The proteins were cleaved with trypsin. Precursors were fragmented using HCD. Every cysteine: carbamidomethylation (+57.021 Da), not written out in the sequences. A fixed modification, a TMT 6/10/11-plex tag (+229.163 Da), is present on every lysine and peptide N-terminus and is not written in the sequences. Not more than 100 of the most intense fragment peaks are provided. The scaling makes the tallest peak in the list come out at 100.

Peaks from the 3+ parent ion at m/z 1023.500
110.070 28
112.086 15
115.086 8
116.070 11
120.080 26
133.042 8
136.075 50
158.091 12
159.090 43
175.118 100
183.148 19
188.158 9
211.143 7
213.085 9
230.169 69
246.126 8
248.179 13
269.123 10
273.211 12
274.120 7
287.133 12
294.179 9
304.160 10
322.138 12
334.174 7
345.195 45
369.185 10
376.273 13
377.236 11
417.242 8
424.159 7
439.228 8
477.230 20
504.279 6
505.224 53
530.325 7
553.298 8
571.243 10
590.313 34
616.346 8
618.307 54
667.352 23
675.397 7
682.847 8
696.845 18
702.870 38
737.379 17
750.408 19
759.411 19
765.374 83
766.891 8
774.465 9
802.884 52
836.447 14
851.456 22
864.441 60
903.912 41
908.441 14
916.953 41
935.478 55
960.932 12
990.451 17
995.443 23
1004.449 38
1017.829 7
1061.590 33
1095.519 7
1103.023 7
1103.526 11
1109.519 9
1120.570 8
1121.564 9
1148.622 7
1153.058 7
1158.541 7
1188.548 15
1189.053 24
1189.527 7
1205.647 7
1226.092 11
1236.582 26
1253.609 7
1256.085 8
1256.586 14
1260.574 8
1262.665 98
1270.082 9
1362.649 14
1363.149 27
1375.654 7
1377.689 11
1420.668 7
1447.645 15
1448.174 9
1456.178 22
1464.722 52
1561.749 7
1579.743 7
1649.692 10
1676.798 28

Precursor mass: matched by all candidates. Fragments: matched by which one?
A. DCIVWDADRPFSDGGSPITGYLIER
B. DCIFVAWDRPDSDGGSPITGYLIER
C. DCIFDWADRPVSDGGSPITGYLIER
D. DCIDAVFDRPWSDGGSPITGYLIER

Choice B (DCIFVAWDRPDSDGGSPITGYLIER).

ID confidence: very high
Explained peaks: 175.12: y1, 1262.67: y12, 765.37: b4, 230.17: whole tag, 864.44: b5, 935.48: b6, 618.31: b3, 505.22: b2, 802.88: b11^2+, 1464.72: y14, 136.08: Imm-Y, 345.20: b1, 159.09: Imm-W, 903.91: b13^2+, 916.95: y17^2+, 1004.45: b16^2+, 590.31: a3, 1061.59: y9, 1676.80: y16, 1363.15: y24^2+ isotope, 120.08: Imm-F, 1236.58: b8, 1189.05: b20^2+ isotope, 995.44: b16-H2O^2+, 851.46: y7, 477.23: a2, 183.15: internal PI-CO, 750.41: y6, 696.85: b9^2+, 737.38: a4, 112.09: Imm-R-NH3, 1188.55: b20^2+, 908.44: y17-NH3^2+, 836.45: a5, 1362.65: y24^2+, 287.13: y2-NH3, 960.93: b15^2+, 322.14: internal TGY, 158.09: y1-NH3, 1226.09: y22^2+, 1377.69: y13, 1103.53: y20^2+ isotope, 369.19: internal DRP, 304.16: y2, 213.09: internal PD, 1270.08: b21^2+, 1109.52: b18^2+, 1121.56: b7, 133.04: Imm-C(cam), 417.24: y3, 246.13: internal CI-CO, 530.33: y4, 274.12: internal CI, 1579.74: y15, 1017.83: p-NH3^3+, 1561.75: y15-H2O, 1205.65: y11, 334.17: internal GYL, 211.14: internal PI, 1103.02: y20^2+, 1148.62: y10, 1375.65: b9-NH3